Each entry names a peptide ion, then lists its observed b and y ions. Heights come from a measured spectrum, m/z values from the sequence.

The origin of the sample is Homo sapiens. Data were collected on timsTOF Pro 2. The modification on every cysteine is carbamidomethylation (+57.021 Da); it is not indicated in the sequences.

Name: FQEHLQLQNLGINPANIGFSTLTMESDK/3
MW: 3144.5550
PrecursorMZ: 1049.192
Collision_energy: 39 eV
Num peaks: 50
262.140 182 y2
349.172 58 y3
478.214 186 y4
542.236 263 b4
569.786 414 b9++
609.255 279 y5
626.328 678 b10++
654.838 647 b11++
655.320 97 b5
664.824 395 y12++
710.303 105 y6
711.380 407 b12++
721.845 283 y13++
768.402 453 b13++
783.378 159 b6
805.890 999 y15++
816.928 194 b14++
823.387 228 y7
852.447 271 b15++
862.912 256 y16++
896.462 279 b7
909.468 298 b16++
919.454 380 y17++
924.434 201 y8
947.964 321 y18++
966.010 492 b17++
994.521 209 b18++
1004.506 139 y19++
1011.466 329 y9
1024.521 321 b8
1061.528 438 y20++
1068.055 287 b19++
1111.571 182 b20++
1125.557 217 y21++
1138.564 89 b9
1158.535 155 y10
1182.099 213 y22++
1215.556 527 y11
1218.637 221 b22++
1246.129 275 y23++
1251.648 112 b10
1269.161 201 b23++
1308.670 221 b11
1328.640 240 y12
1421.754 124 b12
1442.683 256 y13
1442.719 260 b26++
1513.720 97 y14
1535.797 170 b13
1610.773 256 y15

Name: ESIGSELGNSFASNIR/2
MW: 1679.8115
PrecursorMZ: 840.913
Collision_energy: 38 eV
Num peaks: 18
387.187 307 b4
402.246 543 y3
474.219 350 b5
489.278 999 y4
560.315 96 y5
603.262 430 b6
707.383 447 y6
716.346 377 b7
794.416 421 y7
908.458 219 y8
965.480 500 y9
974.443 403 b10
1078.564 289 y10
1121.511 219 b11
1207.607 88 y11
1294.639 438 y12
1351.660 675 y13
1393.623 105 b14

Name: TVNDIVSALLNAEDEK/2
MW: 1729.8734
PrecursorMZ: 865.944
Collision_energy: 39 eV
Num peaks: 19
315.166 414 b3
391.182 638 y3
430.193 263 b4
520.225 289 y4
543.277 999 b5
591.262 368 y5
642.346 506 b6
705.305 545 y6
729.378 302 b7
800.415 368 b8
818.389 519 y7
913.499 381 b9
931.473 243 y8
1002.510 434 y9
1026.583 131 b10
1089.542 59 y10
1140.626 59 b11
1188.611 769 y11
1301.695 151 y12